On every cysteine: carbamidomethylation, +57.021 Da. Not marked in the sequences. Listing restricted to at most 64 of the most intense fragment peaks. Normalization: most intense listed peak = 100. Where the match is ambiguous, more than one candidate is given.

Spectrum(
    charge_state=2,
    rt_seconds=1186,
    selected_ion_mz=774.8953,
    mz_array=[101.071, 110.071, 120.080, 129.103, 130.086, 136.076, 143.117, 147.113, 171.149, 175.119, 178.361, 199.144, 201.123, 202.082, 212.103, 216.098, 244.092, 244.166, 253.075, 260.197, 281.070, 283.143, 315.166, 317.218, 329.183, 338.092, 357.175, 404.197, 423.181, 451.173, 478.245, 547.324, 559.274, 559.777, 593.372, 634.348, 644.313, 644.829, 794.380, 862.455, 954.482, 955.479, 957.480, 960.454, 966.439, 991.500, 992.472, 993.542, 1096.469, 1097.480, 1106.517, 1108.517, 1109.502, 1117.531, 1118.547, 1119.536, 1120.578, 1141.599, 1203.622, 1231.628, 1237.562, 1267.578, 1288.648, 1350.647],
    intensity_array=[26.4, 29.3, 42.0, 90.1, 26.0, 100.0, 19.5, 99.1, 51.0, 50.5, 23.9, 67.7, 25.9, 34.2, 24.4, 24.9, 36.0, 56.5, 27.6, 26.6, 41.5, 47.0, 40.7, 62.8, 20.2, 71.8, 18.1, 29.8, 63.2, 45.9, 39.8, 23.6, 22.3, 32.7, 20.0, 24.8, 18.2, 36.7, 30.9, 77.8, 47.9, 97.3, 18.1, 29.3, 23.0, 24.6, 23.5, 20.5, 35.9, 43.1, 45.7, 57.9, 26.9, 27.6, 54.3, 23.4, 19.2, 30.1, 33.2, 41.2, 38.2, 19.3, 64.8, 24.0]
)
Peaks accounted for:
- 147.11: y1 +K
- 862.46: y8
- 991.50: y9 +E
- 1106.52: y10 +D
- 1237.56: y11 +M
- 1350.65: y12 +I
- 199.14: b2 +VV
- 129.10: y1-H2O
- 130.09: y1-NH3
- 171.15: a2
Putative IDs:
  VVIMDEPTSSLTEK [fairly confident, 90%]
Elemental formula: C66H113N15O25S
Calculated monoisotopic mass: 1547.7753 Da
Precursor error: +0.5 ppm
Matched intensity: 22%
Bonds covered: 6 of 13
Protein: Galactose/methyl galactoside import ATP-binding protein MglA (mglA, Q9KSD1)
Location: 166-179
Observed mass: 1547.776 Da
Order not shown by the fragments: P7-E13

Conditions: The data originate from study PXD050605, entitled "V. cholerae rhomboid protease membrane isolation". In terms of species, the sample is from Vibrio cholerae O1 biovar El Tor str. N16961. Cells lysed by French Press, membranes pelleted by ultracentrifugation, SDS-PAGE gel cut into 10 bands, in-gel trypsin digestion, nanoLC-MS/MS on Orbitrap Fusion Lumos, data-dependent acquisition. Recorded for this sample: strain: N16961; material: membrane fraction; fraction: gel band 10. Enzymatic digestion was performed using trypsin. The mass spectrometer used for acquisition was Orbitrap Fusion Lumos.